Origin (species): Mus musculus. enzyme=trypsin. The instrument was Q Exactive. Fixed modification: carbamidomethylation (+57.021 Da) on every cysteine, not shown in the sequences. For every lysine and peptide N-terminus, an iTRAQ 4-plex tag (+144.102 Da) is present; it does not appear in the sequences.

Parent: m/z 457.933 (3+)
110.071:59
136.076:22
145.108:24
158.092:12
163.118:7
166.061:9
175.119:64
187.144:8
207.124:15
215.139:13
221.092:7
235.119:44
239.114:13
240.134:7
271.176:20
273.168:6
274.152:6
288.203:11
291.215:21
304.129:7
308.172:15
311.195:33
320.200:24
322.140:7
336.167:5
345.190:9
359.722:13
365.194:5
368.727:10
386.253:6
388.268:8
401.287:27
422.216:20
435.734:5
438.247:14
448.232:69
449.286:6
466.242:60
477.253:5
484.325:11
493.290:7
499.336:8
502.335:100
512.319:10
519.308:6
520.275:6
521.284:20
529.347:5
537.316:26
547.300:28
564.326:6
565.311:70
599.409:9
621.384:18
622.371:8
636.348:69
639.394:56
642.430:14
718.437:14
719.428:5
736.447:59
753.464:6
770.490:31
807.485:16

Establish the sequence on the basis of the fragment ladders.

From precursor m/z 457.933 and charge 3+, the neutral mass comes to 1370.777 Da.

y fragments, read from the C-terminus, starting with one water and one proton (19.018):
y1 175.119: +156.101 = R
y2 288.203: +113.084 = L/I
y3 401.287: +113.084 = L/I
y4 502.335: +101.048 = T
y5 639.394: +137.059 = H
y6 736.447: +97.053 = P
y7 807.485: +71.038 = A
Whole peptide (MH+) minus the last y ion: 564.30 = a gap, not read here

With a proton (1.007) as the starting point, the b ladder from the N-terminus reads:
b1 308.172: +307.165 = Y with the terminal +144.10
b2 365.194: +57.022 = G
b3 466.242: +101.048 = T
b4 565.311: +99.069 = V
b5 636.348: +71.037 = A

We match the spectrum to YGTVAPHTLIR, calculated mass 1370.779 Da. Caveat: nothing in these steps tells L from I.

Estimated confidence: almost certain
Peak assignments: 175.119 y1, 288.203 y2, 401.287 y3, 502.335 y4, 639.394 y5, 320.200 y5^2, 736.447 y6, 368.727 y6^2, 807.485 y7, 308.172 b1, 365.194 b2, 466.242 b3, 565.311 b4, 636.348 b5, 435.734 b7^2, 158.092 y1-NH3, 271.176 y2-NH3, 484.325 y4-H2O, 621.384 y5-H2O, 622.371 y5-NH3, 311.195 y5-H2O^2, 718.437 y6-H2O, 359.722 y6-H2O^2, 448.232 b3-H2O, 547.300 b4-H2O, 477.253 b8-H2O^2, 438.247 a3, 537.316 a4, 187.144 TL-CO internal, 207.124 PH-CO internal, 215.139 TL internal, 235.119 PH internal, 239.114 HT internal, 336.167 PHT internal, 110.071 Imm-H, 136.076 Imm-Y, 145.108 tag ion